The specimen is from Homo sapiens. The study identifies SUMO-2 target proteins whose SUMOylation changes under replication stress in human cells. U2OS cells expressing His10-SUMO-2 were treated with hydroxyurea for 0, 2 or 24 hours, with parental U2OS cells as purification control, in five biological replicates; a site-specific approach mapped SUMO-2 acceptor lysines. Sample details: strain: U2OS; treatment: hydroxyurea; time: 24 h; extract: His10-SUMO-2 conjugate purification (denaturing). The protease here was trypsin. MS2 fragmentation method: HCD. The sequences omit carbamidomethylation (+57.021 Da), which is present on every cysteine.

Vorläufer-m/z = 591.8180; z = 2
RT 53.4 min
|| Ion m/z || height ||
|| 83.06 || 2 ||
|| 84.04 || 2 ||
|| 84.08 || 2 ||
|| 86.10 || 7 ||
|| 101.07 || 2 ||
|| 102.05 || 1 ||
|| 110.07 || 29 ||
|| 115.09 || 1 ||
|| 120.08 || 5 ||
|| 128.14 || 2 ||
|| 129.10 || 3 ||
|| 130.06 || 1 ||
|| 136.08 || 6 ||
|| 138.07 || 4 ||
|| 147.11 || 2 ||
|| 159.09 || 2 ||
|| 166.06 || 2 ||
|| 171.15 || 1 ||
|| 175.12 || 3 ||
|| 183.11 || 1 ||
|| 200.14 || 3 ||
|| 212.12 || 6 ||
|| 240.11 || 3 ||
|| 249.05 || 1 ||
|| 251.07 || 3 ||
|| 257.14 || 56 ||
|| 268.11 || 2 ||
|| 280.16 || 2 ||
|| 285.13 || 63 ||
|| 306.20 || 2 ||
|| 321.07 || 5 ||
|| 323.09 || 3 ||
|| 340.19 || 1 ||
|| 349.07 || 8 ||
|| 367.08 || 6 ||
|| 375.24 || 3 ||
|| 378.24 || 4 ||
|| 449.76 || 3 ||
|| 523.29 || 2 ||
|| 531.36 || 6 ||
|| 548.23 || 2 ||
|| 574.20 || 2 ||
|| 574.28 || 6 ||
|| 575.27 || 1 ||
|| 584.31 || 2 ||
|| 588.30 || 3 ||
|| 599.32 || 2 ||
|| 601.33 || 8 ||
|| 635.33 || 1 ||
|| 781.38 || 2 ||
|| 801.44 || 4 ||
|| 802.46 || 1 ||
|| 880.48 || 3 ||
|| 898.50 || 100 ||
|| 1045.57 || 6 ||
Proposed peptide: HFPSLPELSR
Probability correct: 0.99
Formula: C54H83N15O15
Calculated monoisotopic mass: 1181.6193 Da
Precursor error: +1.8 ppm
Matched intensity: 74%
Cleavages seen: 7 of 9
From protein: Zinc finger protein 646 (ZNF646, O15015)
Species: Homo sapiens
Neutral mass: 1181.621 Da
Fragment ions: y_8 (898.50) | b_2 (285.13) | a_2 (257.14) | imm H (110.07) | y_5 (601.33) | imm L/I (86.10) | y_9 (1045.57) | imm F (120.08) | y_7 (801.44) | y_8-H2O (880.48) | y_8++ (449.76) | y_1 (175.12) | y_3 (375.24) | imm E-H2O (84.04) | y_5-NH3 (584.31) | y_9++ (523.29) | imm E (102.05) | b_6++ (340.19)